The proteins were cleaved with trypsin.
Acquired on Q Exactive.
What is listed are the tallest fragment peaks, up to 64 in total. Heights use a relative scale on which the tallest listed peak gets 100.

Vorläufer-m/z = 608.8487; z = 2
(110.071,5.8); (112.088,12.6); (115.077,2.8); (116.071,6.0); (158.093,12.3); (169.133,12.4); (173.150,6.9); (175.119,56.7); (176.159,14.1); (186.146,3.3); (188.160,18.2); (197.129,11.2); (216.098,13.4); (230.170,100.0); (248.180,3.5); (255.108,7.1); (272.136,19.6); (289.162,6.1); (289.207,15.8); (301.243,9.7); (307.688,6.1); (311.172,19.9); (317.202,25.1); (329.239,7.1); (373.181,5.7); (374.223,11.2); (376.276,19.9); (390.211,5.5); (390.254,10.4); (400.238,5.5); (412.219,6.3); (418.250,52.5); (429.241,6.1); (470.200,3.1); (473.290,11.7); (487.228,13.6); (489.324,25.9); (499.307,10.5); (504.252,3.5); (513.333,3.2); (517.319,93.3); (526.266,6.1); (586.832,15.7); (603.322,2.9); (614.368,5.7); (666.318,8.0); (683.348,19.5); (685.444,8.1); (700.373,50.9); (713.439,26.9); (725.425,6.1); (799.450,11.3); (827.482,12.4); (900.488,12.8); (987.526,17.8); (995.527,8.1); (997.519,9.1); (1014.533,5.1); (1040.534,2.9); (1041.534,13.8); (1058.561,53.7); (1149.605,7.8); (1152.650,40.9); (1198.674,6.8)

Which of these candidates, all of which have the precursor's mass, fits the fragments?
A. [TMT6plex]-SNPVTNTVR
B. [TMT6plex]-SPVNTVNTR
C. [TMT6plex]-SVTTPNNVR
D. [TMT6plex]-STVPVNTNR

Which one? D, [TMT6plex]-STVPVNTNR. Count the b and y ions that match: 3 for A, 6 for B, 5 for C and 14 for D.

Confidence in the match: 0.99
Peak identities:
R-NH3 immonium: 112.088
y1-NH3: 158.093
int. VP-CO: 169.133
y1: 175.119
int. VP: 197.129
int. NT: 216.098
whole tag: 230.170
y2-NH3: 272.136
y2: 289.162
a1: 289.207
int. PVN: 311.172
b1: 317.202
y3-NH3: 373.181
y3: 390.211
a2: 390.254
b2-H2O: 400.238
int. PVNT: 412.219
b2: 418.250
y4-NH3: 487.228
a3: 489.324
b3-H2O: 499.307
y4: 504.252
b3: 517.319
int. PVNTN: 526.266
y5: 603.322
b4: 614.368
y6-NH3: 683.348
a5: 685.444
y6: 700.373
b5: 713.439
y7: 799.450
b6: 827.482
y8: 900.488